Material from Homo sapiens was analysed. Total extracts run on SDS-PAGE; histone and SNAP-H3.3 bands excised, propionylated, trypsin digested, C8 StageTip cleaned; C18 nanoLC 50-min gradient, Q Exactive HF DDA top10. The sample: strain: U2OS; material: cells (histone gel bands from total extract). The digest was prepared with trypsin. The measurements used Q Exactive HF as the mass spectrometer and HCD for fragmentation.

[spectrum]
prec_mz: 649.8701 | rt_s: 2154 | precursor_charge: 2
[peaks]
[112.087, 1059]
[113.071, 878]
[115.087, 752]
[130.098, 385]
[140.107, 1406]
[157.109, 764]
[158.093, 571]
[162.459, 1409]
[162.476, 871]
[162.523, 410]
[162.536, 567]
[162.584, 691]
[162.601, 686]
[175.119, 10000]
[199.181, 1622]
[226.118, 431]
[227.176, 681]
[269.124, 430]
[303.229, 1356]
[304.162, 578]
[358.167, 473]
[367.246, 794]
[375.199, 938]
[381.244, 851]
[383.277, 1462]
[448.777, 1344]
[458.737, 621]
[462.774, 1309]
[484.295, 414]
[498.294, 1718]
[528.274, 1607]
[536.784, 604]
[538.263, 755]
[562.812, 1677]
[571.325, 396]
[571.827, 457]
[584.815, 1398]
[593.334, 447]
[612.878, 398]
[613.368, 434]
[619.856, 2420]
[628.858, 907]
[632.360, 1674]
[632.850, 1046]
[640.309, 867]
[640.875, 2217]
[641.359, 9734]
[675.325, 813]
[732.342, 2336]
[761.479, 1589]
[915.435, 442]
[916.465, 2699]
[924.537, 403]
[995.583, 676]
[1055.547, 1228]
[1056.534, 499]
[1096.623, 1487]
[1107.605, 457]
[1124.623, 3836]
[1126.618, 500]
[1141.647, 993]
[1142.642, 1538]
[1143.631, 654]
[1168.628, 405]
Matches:
1. LLRK[+56.0262]GHYAER (good)
Chemical formula: C58H95N19O15; Matched intensity: 65%; Protein's organism: Homo sapiens
Peaks accounted for: y1 175.119 | y2 304.162 | y3 375.199 | y4 538.263 | y5 675.325 | y6 732.342 | y7 916.465 | y7^2 458.737 | y8^2 536.784 | y9^2 593.334 | b2 227.176 | b3 383.277 | b6 761.479 | b6^2 381.244 | b7 924.537 | b7^2 462.774 | b8 995.583 | b8^2 498.294 | b9 1124.623 | b9^2 562.812 | y1-18 157.109 | y1-17 158.093 | y8-17 1055.547 | y8-17^2 528.274 | y9-17 1168.628 | y9-17^2 584.815 | b9-17 1107.605 | a2 199.181 | a9 1096.623 | prec-17^2 641.359 | imm(R-17) 112.087